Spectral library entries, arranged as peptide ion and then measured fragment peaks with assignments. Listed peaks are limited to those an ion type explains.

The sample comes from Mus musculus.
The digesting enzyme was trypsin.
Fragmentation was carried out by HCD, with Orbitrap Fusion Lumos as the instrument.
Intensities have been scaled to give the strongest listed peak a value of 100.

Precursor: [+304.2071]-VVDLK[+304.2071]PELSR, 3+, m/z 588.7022
<peaks>
m/z: 175.119 Int.: 47.05 [y1]
m/z: 305.215 Int.: 100.00 [cleaved tag]
m/z: 375.234 Int.: 28.61 [y3]
m/z: 376.287 Int.: 16.88 [a1]
m/z: 404.283 Int.: 75.31 [b1]
m/z: 573.864 Int.: 82.75 [y7 2+]
m/z: 582.386 Int.: 79.31 [b5 2+]
m/z: 601.331 Int.: 56.69 [y5]
m/z: 618.379 Int.: 67.11 [b3]
m/z: 680.908 Int.: 25.66 [y9 2+]
m/z: 695.434 Int.: 27.83 [b7 2+]
m/z: 1360.812 Int.: 14.68 [y9]
</peaks>
Chance of being right: 99%

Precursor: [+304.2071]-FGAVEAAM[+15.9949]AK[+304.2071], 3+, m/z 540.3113
<peaks>
m/z: 102.055 Int.: 21.81 [Imm-E]
m/z: 120.081 Int.: 9.95 [Imm-F]
m/z: 191.085 Int.: 8.50 [int AM[+15.9949]-CO]
m/z: 219.080 Int.: 8.31 [int AM[+15.9949]]
m/z: 229.118 Int.: 12.00 [int VE]
m/z: 290.116 Int.: 4.32 [int AAM[+15.9949]]
m/z: 303.201 Int.: 23.25 [y3-CH4SO 2+]
m/z: 305.215 Int.: 13.98 [cleaved tag]
m/z: 326.685 Int.: 3.48 [y3-NH3 2+]
m/z: 335.199 Int.: 6.50 [y3 2+]
m/z: 451.320 Int.: 74.56 [y1]
m/z: 452.282 Int.: 9.85 [b1]
m/z: 509.304 Int.: 17.91 [b2]
m/z: 522.357 Int.: 72.41 [y2]
m/z: 552.346 Int.: 7.92 [a3]
m/z: 580.342 Int.: 100.00 [b3]
m/z: 605.394 Int.: 21.34 [y3-CH4SO]
m/z: 651.414 Int.: 5.85 [a4]
m/z: 669.393 Int.: 16.82 [y3]
m/z: 676.432 Int.: 11.46 [y4-CH4SO]
m/z: 679.410 Int.: 65.58 [b4]
m/z: 740.429 Int.: 5.71 [y4]
m/z: 808.453 Int.: 54.44 [b5]
m/z: 879.490 Int.: 16.33 [b6]
m/z: 950.527 Int.: 9.63 [b7]
</peaks>
Chance of being right: 99%

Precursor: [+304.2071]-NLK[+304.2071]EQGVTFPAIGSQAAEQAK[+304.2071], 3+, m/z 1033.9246
<peaks>
m/z: 305.215 Int.: 34.73 [cleaved tag]
m/z: 419.254 Int.: 19.78 [b1]
m/z: 451.319 Int.: 100.00 [y1]
m/z: 522.357 Int.: 50.90 [y2]
m/z: 611.378 Int.: 19.05 [b5 2+]
m/z: 639.889 Int.: 59.51 [b6 2+]
m/z: 650.414 Int.: 31.16 [y3]
m/z: 689.422 Int.: 49.35 [b7 2+]
m/z: 730.941 Int.: 19.09 [b8-H2O 2+]
m/z: 731.438 Int.: 23.12 [b8-NH3 2+]
m/z: 739.945 Int.: 69.35 [b8 2+]
m/z: 779.459 Int.: 37.46 [y4]
m/z: 804.474 Int.: 37.26 [b9-H2O 2+]
m/z: 813.481 Int.: 62.26 [b9 2+]
m/z: 850.497 Int.: 44.71 [y5]
m/z: 897.523 Int.: 22.71 [b11 2+]
m/z: 1221.729 Int.: 17.20 [b5]
</peaks>
Chance of being right: 99%

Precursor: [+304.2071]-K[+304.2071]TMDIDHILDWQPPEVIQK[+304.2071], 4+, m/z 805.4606
<peaks>
m/z: 102.055 Int.: 8.70 [Imm-E]
m/z: 110.071 Int.: 24.52 [Imm-H]
m/z: 159.092 Int.: 10.11 [Imm-W]
m/z: 227.102 Int.: 16.86 [int PE]
m/z: 305.214 Int.: 27.91 [cleaved tag]
m/z: 324.155 Int.: 24.57 [int PPE]
m/z: 326.172 Int.: 18.53 [int PEV]
m/z: 423.223 Int.: 23.93 [int PPEV]
m/z: 451.320 Int.: 96.88 [y1]
m/z: 483.937 Int.: 20.48 [b7 3+]
m/z: 521.633 Int.: 16.77 [b8 3+]
m/z: 536.305 Int.: 11.42 [int PPEVI]
m/z: 542.818 Int.: 18.36 [b4 2+]
m/z: 557.844 Int.: 100.00 [y7 2+]
m/z: 562.357 Int.: 12.79 [y2-NH3]
m/z: 567.312 Int.: 12.92 [int PEVIQ]
m/z: 579.378 Int.: 32.28 [y2]
m/z: 597.672 Int.: 44.27 [b10 3+]
m/z: 656.875 Int.: 90.28 [b6 2+]
m/z: 692.464 Int.: 38.57 [y3]
m/z: 702.385 Int.: 15.39 [b12 3+]
m/z: 725.404 Int.: 82.45 [b7 2+]
m/z: 781.954 Int.: 22.79 [b8 2+]
m/z: 838.488 Int.: 26.72 [b9 2+]
m/z: 896.006 Int.: 47.74 [b10 2+]
m/z: 1017.627 Int.: 34.43 [y6]
m/z: 1114.679 Int.: 39.69 [y7]
</peaks>
Chance of being right: 99%

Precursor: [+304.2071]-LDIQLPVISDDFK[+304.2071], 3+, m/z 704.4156
<peaks>
m/z: 101.071 Int.: 4.26 [Imm-Q]
m/z: 120.081 Int.: 14.60 [Imm-F]
m/z: 169.134 Int.: 24.15 [int PV-CO]
m/z: 197.129 Int.: 35.62 [int PV]
m/z: 418.299 Int.: 10.93 [b1]
m/z: 451.320 Int.: 57.23 [y1]
m/z: 533.325 Int.: 45.09 [b2]
m/z: 598.388 Int.: 27.59 [y2]
m/z: 627.299 Int.: 10.55 [int PVISDD]
m/z: 646.410 Int.: 32.69 [b3]
m/z: 713.418 Int.: 11.73 [y3]
m/z: 774.468 Int.: 100.00 [b4]
m/z: 828.446 Int.: 17.79 [y4]
m/z: 859.563 Int.: 11.66 [a5]
m/z: 887.553 Int.: 55.42 [b5]
m/z: 915.475 Int.: 39.60 [y5]
m/z: 1028.557 Int.: 9.35 [y6]
m/z: 1083.677 Int.: 12.96 [b7]
</peaks>
Chance of being right: 99%